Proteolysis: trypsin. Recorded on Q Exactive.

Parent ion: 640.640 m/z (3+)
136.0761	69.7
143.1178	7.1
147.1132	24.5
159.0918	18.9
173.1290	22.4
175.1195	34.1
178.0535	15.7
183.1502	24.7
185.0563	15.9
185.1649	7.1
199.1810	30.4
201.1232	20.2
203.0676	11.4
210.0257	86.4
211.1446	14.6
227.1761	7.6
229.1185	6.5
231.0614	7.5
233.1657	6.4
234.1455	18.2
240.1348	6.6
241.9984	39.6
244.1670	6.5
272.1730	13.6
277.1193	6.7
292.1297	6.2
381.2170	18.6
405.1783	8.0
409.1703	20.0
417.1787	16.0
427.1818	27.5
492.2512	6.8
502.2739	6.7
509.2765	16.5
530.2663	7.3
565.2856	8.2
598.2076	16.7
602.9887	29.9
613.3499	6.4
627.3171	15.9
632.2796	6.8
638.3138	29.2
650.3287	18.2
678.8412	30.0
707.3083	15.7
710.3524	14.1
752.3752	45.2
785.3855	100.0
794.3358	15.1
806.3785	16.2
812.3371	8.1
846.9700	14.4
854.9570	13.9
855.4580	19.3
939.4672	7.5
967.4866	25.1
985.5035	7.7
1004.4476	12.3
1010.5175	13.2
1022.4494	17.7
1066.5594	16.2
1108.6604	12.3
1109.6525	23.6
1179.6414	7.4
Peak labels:
* 147.11 = y1
* 234.15 = y2
* 381.22 = y3
* 509.28 = y4
* 638.31 = y5
* 785.39 = y6
* 985.50 = y8
* 231.06 = b2
* 707.31 = b6
* 806.38 = b7
* 1022.45 = b9
* 492.25 = y4-NH3
* 967.49 = y8-H2O
* 627.32 = y11-NH3^2
* 632.28 = b5-H2O
* 1004.45 = b9-H2O
* 203.07 = a2
* 405.18 = internal FEQ
* 136.08 = immonium Y
Possible peptides:
#1 DDYQKGVESIFEQFSK (confidence 99%)
Modified residues: none; Molecular formula: C86H126N20O30; Calculated monoisotopic mass: 1918.8949 Da; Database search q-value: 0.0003; Measured neutral mass: 1918.898 Da; Order not shown by the fragments: Y3-G6